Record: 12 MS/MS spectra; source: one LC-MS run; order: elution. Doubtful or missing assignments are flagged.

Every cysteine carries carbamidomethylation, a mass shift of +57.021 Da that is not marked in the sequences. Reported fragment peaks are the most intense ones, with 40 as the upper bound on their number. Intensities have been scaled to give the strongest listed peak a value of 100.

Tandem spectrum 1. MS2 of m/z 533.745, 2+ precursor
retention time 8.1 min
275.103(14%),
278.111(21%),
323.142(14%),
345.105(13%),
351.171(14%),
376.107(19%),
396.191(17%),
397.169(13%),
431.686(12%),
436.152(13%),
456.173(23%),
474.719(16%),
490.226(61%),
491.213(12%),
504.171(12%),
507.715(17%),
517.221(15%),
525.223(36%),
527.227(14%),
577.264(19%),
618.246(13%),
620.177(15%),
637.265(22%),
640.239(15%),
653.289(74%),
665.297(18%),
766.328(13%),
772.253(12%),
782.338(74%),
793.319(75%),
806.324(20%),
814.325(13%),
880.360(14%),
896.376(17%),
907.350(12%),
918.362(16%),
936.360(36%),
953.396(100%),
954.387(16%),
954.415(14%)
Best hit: LGNEYNDNK
Estimated confidence: 0.99
Modifications: none
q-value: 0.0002
Assignments: {"y4": 490.226, "y5 +Y": 653.289, "y6 +E": 782.338, "y7 +N": 896.376, "y8 +G": 953.396, "b5": 577.264, "b4-H2O": 396.191, "b4-NH3": 397.169}

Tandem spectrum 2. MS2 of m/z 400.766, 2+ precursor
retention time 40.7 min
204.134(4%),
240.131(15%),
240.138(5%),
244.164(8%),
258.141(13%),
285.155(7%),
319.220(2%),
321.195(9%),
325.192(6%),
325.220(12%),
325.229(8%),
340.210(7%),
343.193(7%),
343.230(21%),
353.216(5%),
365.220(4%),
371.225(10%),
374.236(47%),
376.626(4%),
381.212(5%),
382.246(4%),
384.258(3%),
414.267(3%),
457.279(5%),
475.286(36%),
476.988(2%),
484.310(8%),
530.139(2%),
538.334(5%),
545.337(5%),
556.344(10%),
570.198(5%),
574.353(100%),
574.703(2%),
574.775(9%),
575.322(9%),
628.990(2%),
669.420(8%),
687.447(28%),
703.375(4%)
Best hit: LIVTGIGK
Estimated confidence: 0.99
Modifications: none
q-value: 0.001
Assignments: {"y2 +GK": 204.134, "y4 +GI": 374.236, "y5 +T": 475.286, "y6 +V": 574.353, "y7 +I": 687.447, "b5": 484.310, "y5-H2O": 457.279, "y6-H2O": 556.344, "y7-H2O": 669.420, "int. IVTG": 371.225}

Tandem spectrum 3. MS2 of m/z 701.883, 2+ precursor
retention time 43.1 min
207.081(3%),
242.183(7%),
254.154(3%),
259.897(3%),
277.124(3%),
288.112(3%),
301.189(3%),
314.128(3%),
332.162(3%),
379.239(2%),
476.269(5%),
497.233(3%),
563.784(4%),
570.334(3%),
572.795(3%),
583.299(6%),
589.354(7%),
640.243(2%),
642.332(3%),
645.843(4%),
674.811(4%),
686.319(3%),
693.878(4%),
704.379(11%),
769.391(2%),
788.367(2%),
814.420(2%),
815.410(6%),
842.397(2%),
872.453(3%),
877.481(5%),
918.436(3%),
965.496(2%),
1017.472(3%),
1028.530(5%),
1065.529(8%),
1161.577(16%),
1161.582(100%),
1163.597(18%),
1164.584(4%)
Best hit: LKPGMTADITIDK
Estimated confidence: 0.90
Modifications: none
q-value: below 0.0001
Protein match: Membrane fusion protein, cobalt-zinc-cadmium efflux system (SAMN05444388_10748, A0A1M5QIK6)
Organism: Flavobacterium johnsoniae
Assignments: {"y4": 476.269, "y5 +I": 589.354, "y6 +D": 704.379, "y11": 1161.582, "b2 +LK": 242.183, "b8": 814.420, "b10 +IT": 1028.530, "b4-NH3": 379.239}

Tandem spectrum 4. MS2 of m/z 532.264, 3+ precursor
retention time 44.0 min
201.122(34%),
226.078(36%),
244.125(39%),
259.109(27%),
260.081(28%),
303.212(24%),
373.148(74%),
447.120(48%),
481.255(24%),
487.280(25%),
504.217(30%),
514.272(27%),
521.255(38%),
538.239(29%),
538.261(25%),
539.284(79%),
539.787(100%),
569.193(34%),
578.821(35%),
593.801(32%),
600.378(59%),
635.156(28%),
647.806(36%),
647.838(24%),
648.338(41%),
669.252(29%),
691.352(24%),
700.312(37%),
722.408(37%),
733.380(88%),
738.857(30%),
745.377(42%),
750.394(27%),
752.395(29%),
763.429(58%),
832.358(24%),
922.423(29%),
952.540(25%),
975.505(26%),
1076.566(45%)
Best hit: ENFQPSEYLDKPK
Estimated confidence: 0.90
Modifications: none
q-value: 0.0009
Protein match: Luciferase-like monooxygenase (SAMN05444388_1133, A0A1M5U4S3)
Organism: Flavobacterium johnsoniae
Assignments: {"y4": 487.280, "y5 +L": 600.378, "y6 +Y": 763.429, "y9 +PSE": 1076.566, "y12²⁺ +NFQ": 733.380, "b7": 832.358, "y8-H2O²⁺": 481.255, "y10-H2O²⁺": 593.801, "b2-H2O": 226.078, "b3-H2O": 373.148}

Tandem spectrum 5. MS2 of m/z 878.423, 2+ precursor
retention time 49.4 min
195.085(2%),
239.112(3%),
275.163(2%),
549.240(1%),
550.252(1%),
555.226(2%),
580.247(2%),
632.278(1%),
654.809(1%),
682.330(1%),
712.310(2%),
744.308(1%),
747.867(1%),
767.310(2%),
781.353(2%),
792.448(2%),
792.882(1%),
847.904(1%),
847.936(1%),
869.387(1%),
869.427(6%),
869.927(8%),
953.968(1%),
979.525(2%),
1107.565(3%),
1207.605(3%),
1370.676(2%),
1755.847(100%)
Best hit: HTFYTEGQQTLFQR
Estimated confidence: 0.90
Modifications: none
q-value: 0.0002
Protein match: Pectate lyase (BKM63_19780, A0A1J7CFQ0)
Organism: Flavobacterium johnsoniae
Assignments: {"y6": 792.448, "y10": 1207.605, "y11 +Y": 1370.676, "b2 +HT": 239.112, "b4 +FY": 549.240, "b5-H2O": 632.278, "parent-H2O²⁺": 869.427, "parent-NH3²⁺": 869.927, "parent": 1755.847}

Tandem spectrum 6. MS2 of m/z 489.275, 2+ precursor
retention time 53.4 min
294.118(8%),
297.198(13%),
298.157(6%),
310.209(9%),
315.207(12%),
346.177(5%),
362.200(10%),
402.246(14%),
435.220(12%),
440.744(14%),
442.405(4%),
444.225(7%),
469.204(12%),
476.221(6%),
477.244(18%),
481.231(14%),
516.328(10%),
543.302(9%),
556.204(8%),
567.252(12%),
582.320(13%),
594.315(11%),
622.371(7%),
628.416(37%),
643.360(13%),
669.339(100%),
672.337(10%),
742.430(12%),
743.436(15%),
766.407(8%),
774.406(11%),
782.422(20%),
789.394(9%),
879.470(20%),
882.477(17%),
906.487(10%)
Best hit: AYDILLNR
Estimated confidence: 0.90
Modifications: none
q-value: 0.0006
Protein match: Uncharacterized protein (Fjoh_3940, A5FCX4)
Organism: Flavobacterium johnsoniae
Assignments: {"y3 +LNR": 402.246, "y5 +IL": 628.416, "y6 +D": 743.436, "y7 +Y": 906.487}

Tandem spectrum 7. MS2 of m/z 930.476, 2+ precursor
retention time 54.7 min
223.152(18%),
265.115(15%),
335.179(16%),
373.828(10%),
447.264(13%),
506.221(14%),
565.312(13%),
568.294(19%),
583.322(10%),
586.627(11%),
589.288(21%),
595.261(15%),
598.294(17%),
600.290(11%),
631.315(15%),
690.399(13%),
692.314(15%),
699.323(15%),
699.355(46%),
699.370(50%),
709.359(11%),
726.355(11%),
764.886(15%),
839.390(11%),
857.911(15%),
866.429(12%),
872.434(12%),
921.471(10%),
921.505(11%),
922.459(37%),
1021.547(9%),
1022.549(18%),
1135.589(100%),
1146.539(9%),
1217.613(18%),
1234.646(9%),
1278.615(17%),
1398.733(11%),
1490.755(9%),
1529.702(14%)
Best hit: GYLEYVNTSHIHDLAK
Estimated confidence: 0.90
Modifications: none
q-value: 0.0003
Assignments: {"y5": 583.322, "y9": 1021.547, "y10 +N": 1135.589, "y10²⁺": 568.294, "y11 +V": 1234.646, "y12²⁺ +Y": 699.355, "b7": 839.390, "b13": 1529.702, "y5-H2O": 565.312, "y11-NH3": 1217.613, "b10-H2O": 1146.539, "b12-NH3²⁺": 699.323, "parent-H2O²⁺": 921.471, "int. EYVN": 506.221}

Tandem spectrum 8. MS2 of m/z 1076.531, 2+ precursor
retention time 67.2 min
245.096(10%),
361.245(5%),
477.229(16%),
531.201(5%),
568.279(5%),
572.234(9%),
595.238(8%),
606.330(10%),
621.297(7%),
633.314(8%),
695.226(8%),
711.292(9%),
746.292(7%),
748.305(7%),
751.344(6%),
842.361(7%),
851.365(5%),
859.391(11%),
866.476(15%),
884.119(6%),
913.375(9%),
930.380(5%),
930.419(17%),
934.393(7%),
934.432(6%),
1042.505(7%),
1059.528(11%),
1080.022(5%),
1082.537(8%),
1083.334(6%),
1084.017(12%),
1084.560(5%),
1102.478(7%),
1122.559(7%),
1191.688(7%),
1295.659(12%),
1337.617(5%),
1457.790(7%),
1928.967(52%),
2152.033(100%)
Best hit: ANEESTNIAGDVALDYQLTK
Estimated confidence: 0.90
Modifications: none
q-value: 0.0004
Assignments: {"y3 +LTK": 361.245, "b5": 531.201, "b7 +TN": 746.292, "b8 +I": 859.391, "b9 +A": 930.419, "b11 +GD": 1102.478, "b8-NH3": 842.361, "b9-NH3": 913.375, "parent": 2152.033}

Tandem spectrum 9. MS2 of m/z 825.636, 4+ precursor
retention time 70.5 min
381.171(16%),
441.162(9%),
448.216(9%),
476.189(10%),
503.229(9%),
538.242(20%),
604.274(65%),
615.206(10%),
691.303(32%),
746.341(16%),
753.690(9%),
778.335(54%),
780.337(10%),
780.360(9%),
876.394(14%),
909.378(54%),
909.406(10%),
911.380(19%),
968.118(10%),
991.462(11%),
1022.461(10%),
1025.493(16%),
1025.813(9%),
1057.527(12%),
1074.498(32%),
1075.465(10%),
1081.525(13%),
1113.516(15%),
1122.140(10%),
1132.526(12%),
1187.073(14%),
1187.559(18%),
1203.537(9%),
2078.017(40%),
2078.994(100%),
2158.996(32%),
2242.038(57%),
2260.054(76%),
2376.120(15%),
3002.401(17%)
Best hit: EPATDLHEQAEPFTRPDLETIMSSPDNMK
Estimated confidence: 0.90
Modifications: none
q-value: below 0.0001
Protein match: Peptidase M1 membrane alanine aminopeptidase domain-containing protein (SAMN05444388_104142, A0A1M5MDU4)
Organism: Flavobacterium johnsoniae
Assignments: {"y5": 604.274, "y6 +S": 691.303, "y7 +S": 778.335, "y8 +M": 909.378, "y9 +I": 1022.461, "y17²⁺": 991.462, "y18 +P": 2078.994, "y26": 3002.401, "y9-NH3²⁺": 503.229, "y14-H2O²⁺": 780.360, "b4-H2O": 381.171, "b7-H2O": 746.341, "b10-H2O": 1074.498, "b10-NH3": 1075.465, "b10-NH3²⁺": 538.242, "b11-H2O": 1203.537, "b19-H2O": 2158.996, "b20-H2O": 2260.054, "b21-H2O²⁺": 1187.073, "b21-NH3²⁺": 1187.559}

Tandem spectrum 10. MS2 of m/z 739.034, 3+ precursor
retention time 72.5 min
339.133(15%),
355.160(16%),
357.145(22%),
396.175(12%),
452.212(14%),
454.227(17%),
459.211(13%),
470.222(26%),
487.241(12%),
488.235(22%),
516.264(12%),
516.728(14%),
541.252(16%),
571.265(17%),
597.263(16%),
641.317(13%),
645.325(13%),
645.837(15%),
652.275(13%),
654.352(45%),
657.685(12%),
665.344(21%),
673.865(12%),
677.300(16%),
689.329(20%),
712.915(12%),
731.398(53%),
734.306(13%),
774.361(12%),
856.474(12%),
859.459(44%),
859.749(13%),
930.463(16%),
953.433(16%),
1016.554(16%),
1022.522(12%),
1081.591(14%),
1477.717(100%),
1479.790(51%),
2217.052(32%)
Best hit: EGSTLTFDTFTGVQNASNVVK
Estimated confidence: 0.60
Other contenders: something unlisted, probability 0.40
Assignments: {"y7": 731.398, "y8 +Q": 859.459, "b5": 488.235, "y13-H2O²⁺": 673.865, "b4-H2O": 357.145, "b5-H2O": 470.222, "b6-H2O": 571.265}

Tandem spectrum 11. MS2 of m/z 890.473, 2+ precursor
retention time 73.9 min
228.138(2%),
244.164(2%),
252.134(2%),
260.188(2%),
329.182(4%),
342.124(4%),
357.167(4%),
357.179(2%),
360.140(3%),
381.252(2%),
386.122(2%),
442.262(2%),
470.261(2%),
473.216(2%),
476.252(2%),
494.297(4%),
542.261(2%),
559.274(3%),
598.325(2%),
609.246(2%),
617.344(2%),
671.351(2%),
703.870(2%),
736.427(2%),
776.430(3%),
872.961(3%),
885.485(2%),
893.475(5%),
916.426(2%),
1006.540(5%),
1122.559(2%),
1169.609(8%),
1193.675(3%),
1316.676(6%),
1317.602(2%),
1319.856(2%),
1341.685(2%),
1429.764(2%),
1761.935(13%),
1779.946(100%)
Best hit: ETELNTLDKLEAYIK
Estimated confidence: 0.90
Modifications: none
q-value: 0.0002
Protein match: DUF4861 domain-containing protein (Fjoh_3122, A5FF84)
Organism: Flavobacterium johnsoniae
Assignments: {"y4": 494.297, "y6 +LE": 736.427, "y10": 1193.675, "b3 +ETE": 360.140, "b8": 916.426, "parent": 1779.946}

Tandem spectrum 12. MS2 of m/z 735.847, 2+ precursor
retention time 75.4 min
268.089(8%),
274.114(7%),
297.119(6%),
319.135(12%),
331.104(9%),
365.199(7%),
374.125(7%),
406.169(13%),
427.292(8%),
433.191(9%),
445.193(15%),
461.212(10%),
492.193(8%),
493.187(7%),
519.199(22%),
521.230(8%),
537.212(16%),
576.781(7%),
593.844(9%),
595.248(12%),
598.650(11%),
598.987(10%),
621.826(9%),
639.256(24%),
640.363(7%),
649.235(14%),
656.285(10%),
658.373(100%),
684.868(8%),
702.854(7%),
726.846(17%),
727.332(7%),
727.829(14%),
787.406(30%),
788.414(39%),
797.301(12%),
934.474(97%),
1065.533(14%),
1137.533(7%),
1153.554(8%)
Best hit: FGNSMFEPLWSR
Estimated confidence: 0.90
Modifications: none
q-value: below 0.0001
Protein match: Glucose-6-phosphate 1-dehydrogenase (zwf, A0A1J7C3Z2)
Organism: Flavobacterium johnsoniae
Assignments: {"y5": 658.373, "y6 +E": 787.406, "y7 +F": 934.474, "y8 +M": 1065.533, "y9²⁺ +S": 576.781, "b3 +FGN": 319.135, "b4 +S": 406.169, "b5 +M": 537.212, "y5-H2O": 640.363, "b5-H2O": 519.199, "parent-H2O²⁺": 726.846, "parent-NH3²⁺": 727.332}

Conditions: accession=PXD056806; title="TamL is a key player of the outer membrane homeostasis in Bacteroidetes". The sample originates from Flavobacterium johnsoniae. Recorded for this sample: medium: CYE medium. Protease used: trypsin. What were the spectra measured on? timsTOF Pro.